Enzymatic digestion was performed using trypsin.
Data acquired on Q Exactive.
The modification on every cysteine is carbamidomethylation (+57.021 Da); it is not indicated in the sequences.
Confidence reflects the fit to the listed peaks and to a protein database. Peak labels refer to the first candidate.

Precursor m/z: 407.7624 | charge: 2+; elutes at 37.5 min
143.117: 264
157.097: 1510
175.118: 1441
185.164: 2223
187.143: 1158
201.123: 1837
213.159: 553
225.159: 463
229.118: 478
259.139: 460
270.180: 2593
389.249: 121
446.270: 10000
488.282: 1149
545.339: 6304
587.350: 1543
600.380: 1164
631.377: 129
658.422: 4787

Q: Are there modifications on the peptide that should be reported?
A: Nope.

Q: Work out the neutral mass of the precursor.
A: With 1.00728 as the proton mass, (m/z − 1.00728) × 2 = 813.510 Da.

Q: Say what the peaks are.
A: 175.118 (y1 +R); 389.249 (y3 +LT); 446.270 (y4 +G); 545.339 (y5 +V); 658.422 (y6 +I); 157.097 (b2 +GV); 270.180 (b3 +I); 259.139 (y2-NH3); 185.164 (int VI-CO); 213.159 (int VI)

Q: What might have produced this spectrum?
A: GVIVGLTR - 0.99